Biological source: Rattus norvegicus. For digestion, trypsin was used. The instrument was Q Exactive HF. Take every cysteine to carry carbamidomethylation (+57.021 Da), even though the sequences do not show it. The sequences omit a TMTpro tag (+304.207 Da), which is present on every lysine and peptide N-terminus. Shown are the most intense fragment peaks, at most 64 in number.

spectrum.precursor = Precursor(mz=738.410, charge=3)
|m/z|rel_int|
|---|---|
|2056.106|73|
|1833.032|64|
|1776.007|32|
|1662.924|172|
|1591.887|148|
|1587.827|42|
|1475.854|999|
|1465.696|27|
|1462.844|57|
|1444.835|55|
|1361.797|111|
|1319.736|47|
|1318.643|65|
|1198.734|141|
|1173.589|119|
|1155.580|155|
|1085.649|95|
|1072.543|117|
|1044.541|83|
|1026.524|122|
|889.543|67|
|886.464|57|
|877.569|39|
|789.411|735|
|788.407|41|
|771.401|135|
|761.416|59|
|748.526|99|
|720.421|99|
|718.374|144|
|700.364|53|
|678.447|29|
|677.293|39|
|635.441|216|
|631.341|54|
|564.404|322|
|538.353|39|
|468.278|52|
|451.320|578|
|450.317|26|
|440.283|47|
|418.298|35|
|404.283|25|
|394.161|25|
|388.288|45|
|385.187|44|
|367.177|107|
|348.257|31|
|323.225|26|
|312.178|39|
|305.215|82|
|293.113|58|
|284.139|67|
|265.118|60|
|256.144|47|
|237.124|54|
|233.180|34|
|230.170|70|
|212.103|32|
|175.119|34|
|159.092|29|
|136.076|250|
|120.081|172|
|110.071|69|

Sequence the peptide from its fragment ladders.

Converting the precursor at m/z 738.410 (3+) to neutral mass gives 2212.208 Da.

The y series goes from the C-terminus, and its starting value is water plus a proton (19.018):
y1 451.320: +432.302 = K(+304.21)
y2 564.404: +113.084 = L/I
y3 635.441: +71.037 = A
y4 748.526: +113.085 = L/I
y5 877.569: +129.043 = E
Spacing between the final y ion and MH+: 1335.65 = a gap (residues unknown)

The b series is read from the N-terminus and starts from a proton (1.007):
b1 468.278: +467.271 = Y with the terminal +304.21
b2 631.341: +163.063 = Y
b3 718.374: +87.033 = S
b4 789.411: +71.037 = A
b5 886.464: +97.053 = P
b6 1072.543: +186.079 = W
b7 1173.589: +101.046 = T
b9 1465.696: +292.107 = a gap (could be E + Y, in either order)

Given the precursor mass, the b ion at 1173.589 and the y ion at 877.569 break bonds that are 163.06 apart: Y

With a calculated mass of 2212.207 Da, YYSAPWTYELALK is the matched peptide. These steps cannot tell L from I.

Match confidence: 99%
Peaks accounted for: imm(Y) 136.076, imm(W) 159.092, internal-TY-CO 237.124, internal-PW-CO 256.144, internal-TY 265.118, internal-PW 284.139, internal-YE 293.113, tag ion 305.215, internal-PWT-H2O 367.177, internal-PWT 385.187, internal-TYE 394.161, a1 440.283, y1 451.320, b1 468.278, y2 564.404, b2 631.341, y3 635.441, internal-PWTYE 677.293, b3-H2O 700.364, b3 718.374, y4 748.526, a4 761.416, b4-H2O 771.401, b4 789.411, y5 877.569, b5 886.464, a6 1044.541, b6 1072.543, b7-H2O 1155.580, b7 1173.589, b8-H2O 1318.643, b9 1465.696